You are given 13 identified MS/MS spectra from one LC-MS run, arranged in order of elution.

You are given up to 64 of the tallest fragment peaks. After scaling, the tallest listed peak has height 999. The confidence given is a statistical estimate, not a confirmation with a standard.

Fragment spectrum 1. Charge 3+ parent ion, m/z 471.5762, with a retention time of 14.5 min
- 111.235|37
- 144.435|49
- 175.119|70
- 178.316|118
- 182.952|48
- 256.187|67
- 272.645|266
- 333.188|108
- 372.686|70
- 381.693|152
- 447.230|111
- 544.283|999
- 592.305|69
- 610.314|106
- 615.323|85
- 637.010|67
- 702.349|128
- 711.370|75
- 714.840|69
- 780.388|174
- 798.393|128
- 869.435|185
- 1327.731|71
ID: KPDPATTSAPNSAR, probability 0.99
Chemical formula: C58H97N19O22 | Monoisotopic mass: 1411.7056 Da | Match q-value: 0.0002 | Precursor neutral mass: 1411.707 Da | Order not shown by the fragments: K1-T6, S12-A13
Peak identities:
175.119,y1
272.645,y5^2
333.188,y3
447.230,y4
544.283,y5
592.305,b6-18
610.314,b6
615.323,y6
702.349,y7
711.370,b7
780.388,b8-18
798.393,b8
869.435,b9

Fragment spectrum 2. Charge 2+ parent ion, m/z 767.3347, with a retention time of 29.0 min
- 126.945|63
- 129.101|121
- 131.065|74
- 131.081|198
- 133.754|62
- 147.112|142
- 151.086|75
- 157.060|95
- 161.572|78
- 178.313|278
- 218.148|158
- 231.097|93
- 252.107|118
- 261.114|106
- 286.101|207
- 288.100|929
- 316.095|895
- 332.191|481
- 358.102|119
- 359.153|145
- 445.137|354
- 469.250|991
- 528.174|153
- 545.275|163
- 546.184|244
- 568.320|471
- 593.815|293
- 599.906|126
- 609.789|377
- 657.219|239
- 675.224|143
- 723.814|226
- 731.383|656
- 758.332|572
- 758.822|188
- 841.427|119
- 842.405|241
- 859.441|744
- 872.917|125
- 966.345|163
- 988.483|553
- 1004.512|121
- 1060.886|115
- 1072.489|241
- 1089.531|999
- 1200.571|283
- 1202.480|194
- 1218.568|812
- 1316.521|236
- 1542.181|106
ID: SC[Nethylmaleimide]ETEQYVHNAK, probability 0.99
Chemical formula: C64H96N18O24S | Monoisotopic mass: 1532.6566 Da | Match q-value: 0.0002 | Precursor neutral mass: 1532.655 Da | Order not shown by the fragments: none
Peak identities:
129.101,y1-18
147.112,y1
218.148,y2
231.097,int. ET
252.107,int. HN
288.100,a2
316.095,b2
332.191,y3
358.102,int. C[Nethylmaleimide]E
359.153,int. TEQ
445.137,b3
469.250,y4
528.174,b4-18
545.275,y9^2
546.184,b4
568.320,y5
609.789,y10^2
657.219,b5-18
675.224,b5
723.814,y11^2
731.383,y6
758.332,parent-18^2
758.822,parent-17^2
842.405,y7-17
859.441,y7
966.345,b7
988.483,y8
1072.489,y9-17
1089.531,y9
1200.571,y10-18
1202.480,b9
1218.568,y10
1316.521,b10

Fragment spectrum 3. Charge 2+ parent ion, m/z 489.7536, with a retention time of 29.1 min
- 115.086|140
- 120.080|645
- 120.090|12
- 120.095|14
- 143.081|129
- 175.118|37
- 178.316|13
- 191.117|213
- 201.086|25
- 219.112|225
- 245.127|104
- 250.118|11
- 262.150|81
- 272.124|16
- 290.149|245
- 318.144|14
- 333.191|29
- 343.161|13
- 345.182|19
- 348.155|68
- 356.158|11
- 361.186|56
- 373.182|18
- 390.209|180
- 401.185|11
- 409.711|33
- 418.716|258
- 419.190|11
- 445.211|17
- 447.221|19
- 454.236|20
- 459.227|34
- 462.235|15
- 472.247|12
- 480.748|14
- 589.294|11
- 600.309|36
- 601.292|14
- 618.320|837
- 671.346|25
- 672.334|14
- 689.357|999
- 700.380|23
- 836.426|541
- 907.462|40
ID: AAFAEVQSR, probability 0.99
Chemical formula: C42H67N13O14 | Monoisotopic mass: 977.4930 Da | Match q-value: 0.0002 | Precursor neutral mass: 977.493 Da | Order not shown by the fragments: E5-V6
Peak identities:
115.086,a2
120.080,immonium F
143.081,b2
175.118,y1
191.117,int. AF-28
201.086,int. AE
219.112,int. AF
245.127,y2-17
262.150,y2
290.149,b3
333.191,a4
345.182,y6^2
348.155,int. FAE
361.186,b4
373.182,y3-17
390.209,y3
409.711,y7-18^2
418.716,y7^2
419.190,int. AFAE
447.221,int. FAEV
454.236,y8^2
472.247,y4-17
480.748,parent-18^2
589.294,b6
600.309,y5-18
601.292,y5-17
618.320,y5
671.346,y6-18
672.334,y6-17
689.357,y6
836.426,y7
907.462,y8

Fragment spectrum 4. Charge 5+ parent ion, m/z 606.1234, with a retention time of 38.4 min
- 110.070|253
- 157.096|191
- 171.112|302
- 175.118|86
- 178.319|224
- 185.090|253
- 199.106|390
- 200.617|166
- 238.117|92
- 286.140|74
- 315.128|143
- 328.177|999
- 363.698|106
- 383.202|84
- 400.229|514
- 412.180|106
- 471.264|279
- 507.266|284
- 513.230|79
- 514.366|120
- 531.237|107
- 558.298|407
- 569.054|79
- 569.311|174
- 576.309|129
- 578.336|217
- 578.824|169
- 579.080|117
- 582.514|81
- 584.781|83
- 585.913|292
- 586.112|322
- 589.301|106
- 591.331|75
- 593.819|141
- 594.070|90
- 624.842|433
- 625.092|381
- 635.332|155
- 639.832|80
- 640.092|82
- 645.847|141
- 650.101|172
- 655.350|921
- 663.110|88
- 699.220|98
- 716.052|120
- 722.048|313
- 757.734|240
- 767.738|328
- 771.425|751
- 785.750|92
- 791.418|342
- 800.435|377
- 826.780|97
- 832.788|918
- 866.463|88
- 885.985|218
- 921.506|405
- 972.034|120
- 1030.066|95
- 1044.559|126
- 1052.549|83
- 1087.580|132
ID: TPSGSTPSPALAPRPPPRPPTTHAPSAPAGR, probability 0.90
Chemical formula: C132H212N42O40 | Monoisotopic mass: 3025.5846 Da | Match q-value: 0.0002 | Precursor neutral mass: 3025.581 Da | Order not shown by the fragments: G4-S5, P9-T22, P28-G30
Peak identities:
110.070,immonium H
157.096,int. PS-28
171.112,a2
175.118,y1
185.090,int. PS
199.106,b2
200.617,y4^2
286.140,b3
328.177,y7^2
363.698,y8^2
383.202,y4-17
400.229,y4
412.180,b5-18
471.264,y5
513.230,b6-18
531.237,b6
558.298,y6
585.913,y30^5
586.112,y30^5 iso1
655.350,y7
722.048,b22^3
767.738,b23^3
771.425,y23^3
791.418,b24^3
800.435,y24^3
832.788,y25^3
866.463,y26^3

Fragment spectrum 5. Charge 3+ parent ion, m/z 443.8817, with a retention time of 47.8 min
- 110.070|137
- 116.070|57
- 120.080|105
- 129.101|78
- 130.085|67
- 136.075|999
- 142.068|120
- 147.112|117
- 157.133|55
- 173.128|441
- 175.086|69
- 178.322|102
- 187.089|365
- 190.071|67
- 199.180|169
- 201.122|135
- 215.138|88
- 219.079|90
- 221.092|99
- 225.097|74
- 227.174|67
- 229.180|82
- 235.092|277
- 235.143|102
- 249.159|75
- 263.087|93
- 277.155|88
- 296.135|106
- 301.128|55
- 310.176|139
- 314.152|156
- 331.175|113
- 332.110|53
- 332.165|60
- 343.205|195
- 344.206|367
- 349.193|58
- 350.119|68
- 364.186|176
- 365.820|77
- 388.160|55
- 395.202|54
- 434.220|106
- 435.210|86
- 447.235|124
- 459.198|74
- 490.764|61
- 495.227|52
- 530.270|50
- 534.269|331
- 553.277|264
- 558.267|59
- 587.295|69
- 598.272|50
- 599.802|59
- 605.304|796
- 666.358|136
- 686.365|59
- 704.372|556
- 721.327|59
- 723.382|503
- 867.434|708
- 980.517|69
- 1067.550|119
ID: MMSLYVASHYK, probability 0.99
Chemical formula: C60H92N14O16S2 | Monoisotopic mass: 1328.6257 Da | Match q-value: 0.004 | Precursor neutral mass: 1328.623 Da | Order not shown by the fragments: none
Peak identities:
110.070,immonium H
129.101,y1-18
130.085,y1-17
136.075,immonium Y
147.112,y1
173.128,int. SL-28
201.122,int. SL
219.079,int. MS
225.097,int. SH
235.092,a2
249.159,int. LY-28
263.087,b2
277.155,int. LY
296.135,int. ASH
301.128,int. HY
310.176,y2
314.152,int. MSL-18
332.110,b3-18
332.165,int. MSL
350.119,b3
364.186,int. SLY
388.160,int. SHY
395.202,int. VASH
434.220,y7^2
447.235,y3
459.198,int. ASHY
490.764,y8^2
495.227,int. MSLY
534.269,y4
587.295,y5-18
599.802,y10^2
605.304,y5
686.365,y6-18
704.372,y6
867.434,y7
980.517,y8
1067.550,y9

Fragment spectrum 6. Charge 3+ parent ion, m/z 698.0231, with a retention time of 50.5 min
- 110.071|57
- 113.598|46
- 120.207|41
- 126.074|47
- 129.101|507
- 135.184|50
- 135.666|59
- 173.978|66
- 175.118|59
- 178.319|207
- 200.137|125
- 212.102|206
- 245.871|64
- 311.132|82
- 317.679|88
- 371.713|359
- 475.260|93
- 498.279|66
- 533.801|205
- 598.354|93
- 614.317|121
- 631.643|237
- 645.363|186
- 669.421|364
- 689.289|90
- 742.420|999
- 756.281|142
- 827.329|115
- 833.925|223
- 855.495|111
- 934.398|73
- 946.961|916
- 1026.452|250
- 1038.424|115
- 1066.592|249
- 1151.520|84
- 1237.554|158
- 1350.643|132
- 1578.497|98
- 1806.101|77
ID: AKPEGGWNDAPNLPGLGDRK, probability 0.90
Chemical formula: C91H142N28O29 | Monoisotopic mass: 2091.0498 Da | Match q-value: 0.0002 | Precursor neutral mass: 2091.047 Da | Order not shown by the fragments: A1-K2, P3-E4, G5-A10, P11-N12, G15-L16, G17-K20
Peak identities:
129.101,y1-18
200.137,b2
212.102,int. PN
371.713,y7^2
475.260,y4
533.801,y10^2
631.643,y18^3
645.363,y6
742.420,y7
833.925,y16^2
855.495,y8
946.961,y18^2
1026.452,b10
1066.592,y10
1237.554,b12
1350.643,b13

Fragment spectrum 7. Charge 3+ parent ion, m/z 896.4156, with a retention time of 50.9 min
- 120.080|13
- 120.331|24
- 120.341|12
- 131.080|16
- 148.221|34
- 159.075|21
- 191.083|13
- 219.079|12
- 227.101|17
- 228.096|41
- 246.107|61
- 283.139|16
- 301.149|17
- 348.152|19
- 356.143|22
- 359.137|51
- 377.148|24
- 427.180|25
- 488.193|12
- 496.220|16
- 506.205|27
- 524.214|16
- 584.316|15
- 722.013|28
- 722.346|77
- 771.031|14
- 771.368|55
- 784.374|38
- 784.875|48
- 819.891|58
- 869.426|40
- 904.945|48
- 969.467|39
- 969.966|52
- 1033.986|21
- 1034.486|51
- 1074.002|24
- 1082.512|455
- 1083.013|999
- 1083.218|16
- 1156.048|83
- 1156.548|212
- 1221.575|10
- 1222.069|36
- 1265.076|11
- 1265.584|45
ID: SASMFPEEAVAGEEQESPARPSPQR, probability 0.90
Chemical formula: C112H175N33O42S | Monoisotopic mass: 2686.2293 Da | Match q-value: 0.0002 | Precursor neutral mass: 2686.225 Da | Order not shown by the fragments: S1-A2, G12-R20, P21-R25
Peak identities:
120.080,immonium F
131.080,a2
159.075,b2
228.096,b3-18
246.107,b3
356.143,int. PEE
359.137,b4-18
377.148,b4
427.180,int. PEEA
496.220,a5
506.205,b5-18
524.214,b5
584.316,y5
784.374,y14^2
784.875,y14^2 iso1
819.891,y15^2
869.426,y16^2
904.945,y17^2
969.467,y18^2
969.966,y18^2 iso1
1033.986,y19^2
1034.486,y19^2 iso1
1074.002,y20-17^2
1082.512,y20^2
1083.013,y20^2 iso1
1156.048,y21^2
1156.548,y21^2 iso1
1221.575,y22^2
1265.076,y23^2

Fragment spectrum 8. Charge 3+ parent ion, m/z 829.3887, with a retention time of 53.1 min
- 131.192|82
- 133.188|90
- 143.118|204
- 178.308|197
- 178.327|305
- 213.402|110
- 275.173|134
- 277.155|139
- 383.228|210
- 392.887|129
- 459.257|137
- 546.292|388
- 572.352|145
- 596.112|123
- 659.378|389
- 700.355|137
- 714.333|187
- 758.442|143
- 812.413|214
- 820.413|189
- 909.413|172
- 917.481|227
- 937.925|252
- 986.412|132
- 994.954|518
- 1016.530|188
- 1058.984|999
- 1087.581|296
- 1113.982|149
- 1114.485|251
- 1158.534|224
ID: GIAQGANGDEDGAGWAVADEEGLRK, probability 0.90
Chemical formula: C103H160N32O40 | Monoisotopic mass: 2485.1470 Da | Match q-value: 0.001 | Precursor neutral mass: 2485.144 Da | Order not shown by the fragments: G1-I2, A3-Q4, G5-A6, D9-W15, A18-K25
Peak identities:
143.118,a2
909.413,y17^2
917.481,y8
937.925,y18^2
994.954,y19^2
1016.530,y9
1058.984,y21^2
1087.581,y10
1114.485,y22-17^2
1158.534,y23^2

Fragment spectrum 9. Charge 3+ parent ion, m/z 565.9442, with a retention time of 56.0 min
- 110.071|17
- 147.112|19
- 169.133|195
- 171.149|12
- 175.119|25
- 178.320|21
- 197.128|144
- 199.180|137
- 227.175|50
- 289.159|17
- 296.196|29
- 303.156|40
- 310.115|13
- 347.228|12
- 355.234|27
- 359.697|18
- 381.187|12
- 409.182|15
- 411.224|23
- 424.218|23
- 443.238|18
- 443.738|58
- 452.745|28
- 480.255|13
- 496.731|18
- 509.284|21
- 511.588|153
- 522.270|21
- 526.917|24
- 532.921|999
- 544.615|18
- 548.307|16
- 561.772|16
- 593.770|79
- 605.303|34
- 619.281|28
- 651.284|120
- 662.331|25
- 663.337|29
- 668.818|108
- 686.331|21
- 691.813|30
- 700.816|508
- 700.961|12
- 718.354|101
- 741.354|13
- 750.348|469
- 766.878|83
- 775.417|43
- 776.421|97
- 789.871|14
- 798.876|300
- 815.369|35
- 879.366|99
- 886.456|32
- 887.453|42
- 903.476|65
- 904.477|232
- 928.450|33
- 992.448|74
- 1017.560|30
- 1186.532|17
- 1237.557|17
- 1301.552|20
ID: VPVVDGHLEC[Nethylmaleimide]M[Oxidation]SIR, probability 0.99
Chemical formula: C72H118N20O23S2 | Monoisotopic mass: 1694.8120 Da | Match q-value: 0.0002 | Precursor neutral mass: 1694.811 Da | Order not shown by the fragments: G6-H7, E9-C10, M11-I13
Peak identities:
110.071,immonium H
169.133,a2
175.119,y1
197.128,b2
296.196,b3
310.115,int. DGH
409.182,int. VDGH
411.224,int. PVVD
496.731,y7^2
522.270,y4
532.921,y13^3
544.615,parent-64^3
561.772,y9-64^2
593.770,y9^2
605.303,int. PVVDGH
619.281,y10-64^2
651.284,y10^2
668.818,y11-64^2
686.331,y5-64
691.813,y11-18^2
700.816,y11^2
718.354,y12-64^2
750.348,y12^2
766.878,y13-64^2
789.871,y13-18^2
798.876,y13^2
815.369,y6-64
879.366,y6
928.450,y7-64
992.448,y7
1186.532,y9
1237.557,y10-64
1301.552,y10
Apparently also in the isolation window: IIQLDEASIK, charge 2, m/z 565.33; its peaks: y1 147.112, b2 227.175, y3 347.228, b3 355.234, y6 662.331, y7 775.417, y8 903.476

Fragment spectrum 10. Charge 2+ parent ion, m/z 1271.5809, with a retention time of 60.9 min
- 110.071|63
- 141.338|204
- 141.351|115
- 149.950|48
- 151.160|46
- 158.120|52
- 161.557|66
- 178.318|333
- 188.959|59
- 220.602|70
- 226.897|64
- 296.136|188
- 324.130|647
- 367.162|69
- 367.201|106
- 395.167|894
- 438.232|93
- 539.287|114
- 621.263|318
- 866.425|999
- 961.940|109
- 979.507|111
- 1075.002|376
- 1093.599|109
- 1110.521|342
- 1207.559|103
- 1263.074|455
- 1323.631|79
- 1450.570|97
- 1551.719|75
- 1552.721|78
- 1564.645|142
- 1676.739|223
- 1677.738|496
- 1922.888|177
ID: [Acetyl]-SGHAPEPSSVNDDDLLPTETAGYK, probability 0.90
Chemical formula: C108H164N28O43 | Monoisotopic mass: 2541.1507 Da | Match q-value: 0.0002 | Precursor neutral mass: 2541.147 Da | Order not shown by the fragments: S1-H3, P5-E6, P7-V10, N11-D14, P17-E19, G22-K24
Peak identities:
110.071,immonium H
296.136,a3
324.130,b3
367.201,y3
395.167,b4
438.232,y4
539.287,y5
621.263,b6
866.425,y8
979.507,y9
1263.074,parent-17^2
1450.570,b14
1551.719,y14
1552.721,y14 iso1
1676.739,b16

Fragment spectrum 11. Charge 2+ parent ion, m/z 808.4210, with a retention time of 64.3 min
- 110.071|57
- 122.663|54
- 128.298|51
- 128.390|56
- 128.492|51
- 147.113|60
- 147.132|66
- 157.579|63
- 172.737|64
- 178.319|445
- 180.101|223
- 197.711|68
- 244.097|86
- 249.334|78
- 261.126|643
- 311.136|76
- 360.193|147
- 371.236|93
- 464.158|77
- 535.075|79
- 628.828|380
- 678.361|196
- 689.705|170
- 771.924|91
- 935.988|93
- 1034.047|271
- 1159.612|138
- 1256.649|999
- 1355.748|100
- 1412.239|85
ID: LM[Oxidation]VPGAGDANTLLAEK, probability 0.90
Chemical formula: C69H118N18O24S | Monoisotopic mass: 1614.8287 Da | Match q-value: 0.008 | Precursor neutral mass: 1614.827 Da | Order not shown by the fragments: L1-M2, P4-E15
Peak identities:
147.113,y1
261.126,b2
360.193,b3
628.828,y13^2
678.361,y14^2
1256.649,y13

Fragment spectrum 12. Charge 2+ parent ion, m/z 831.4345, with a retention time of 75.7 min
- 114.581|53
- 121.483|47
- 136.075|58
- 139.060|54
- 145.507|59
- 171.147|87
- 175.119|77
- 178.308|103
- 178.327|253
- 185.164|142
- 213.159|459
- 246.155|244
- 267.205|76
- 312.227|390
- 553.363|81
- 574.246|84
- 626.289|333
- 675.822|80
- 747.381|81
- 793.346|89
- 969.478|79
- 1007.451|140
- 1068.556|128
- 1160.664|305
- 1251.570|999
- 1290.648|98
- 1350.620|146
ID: VLVVPFDVDSEESVK, probability 0.90
Chemical formula: C75H120N16O26 | Monoisotopic mass: 1660.8560 Da | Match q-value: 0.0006 | Precursor neutral mass: 1660.854 Da | Order not shown by the fragments: V1-L2, P5-F6, D7-V8, D9-K15
Peak identities:
185.164,a2
213.159,b2
312.227,b3
574.246,int. PFDVD
626.289,y11^2
675.822,y12^2
793.346,y7
1007.451,y9
1251.570,y11

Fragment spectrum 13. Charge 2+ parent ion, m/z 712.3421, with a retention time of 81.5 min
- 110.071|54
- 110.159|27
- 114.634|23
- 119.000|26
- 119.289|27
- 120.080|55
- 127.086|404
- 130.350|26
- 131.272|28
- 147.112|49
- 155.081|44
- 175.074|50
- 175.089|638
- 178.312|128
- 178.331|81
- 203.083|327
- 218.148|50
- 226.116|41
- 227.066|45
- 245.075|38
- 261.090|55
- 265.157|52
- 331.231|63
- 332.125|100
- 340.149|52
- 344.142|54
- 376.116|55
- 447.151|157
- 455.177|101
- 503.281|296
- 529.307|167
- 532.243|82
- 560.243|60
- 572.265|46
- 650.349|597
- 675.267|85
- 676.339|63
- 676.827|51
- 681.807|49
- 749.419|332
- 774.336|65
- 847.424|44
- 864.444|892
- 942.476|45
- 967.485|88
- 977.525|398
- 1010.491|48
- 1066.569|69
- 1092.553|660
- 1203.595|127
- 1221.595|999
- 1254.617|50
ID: AMEDLDVFGDLAK, probability 0.99
Chemical formula: C62H98N14O22S | Monoisotopic mass: 1422.6701 Da | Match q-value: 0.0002 | Precursor neutral mass: 1422.670 Da | Order not shown by the fragments: G9-D10
Peak identities:
120.080,immonium F
147.112,y1
175.089,a2
203.083,b2
218.148,y2
227.066,int. ED-18
245.075,int. ED
261.090,int. ME
331.231,y3
332.125,b3
344.142,int. DLD
376.116,int. MED
447.151,b4
503.281,y5
532.243,a5
560.243,b5
650.349,y6
675.267,b6
676.827,y12^2
749.419,y7
774.336,b7
847.424,y8-17
864.444,y8
977.525,y9
1092.553,y10
1203.595,y11-18
1221.595,y11

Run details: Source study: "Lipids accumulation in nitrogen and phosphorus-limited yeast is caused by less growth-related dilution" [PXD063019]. The study's record names Yarrowia lipolytica and Rhodotorula toruloides. Conditions of this sample: strain: IFO0880; material: cells; method: label-free data-dependent acquisition, Orbitrap Fusion Lumos. Enzymatic digestion was performed using trypsin. The technique used to fragment the peptides was HCD.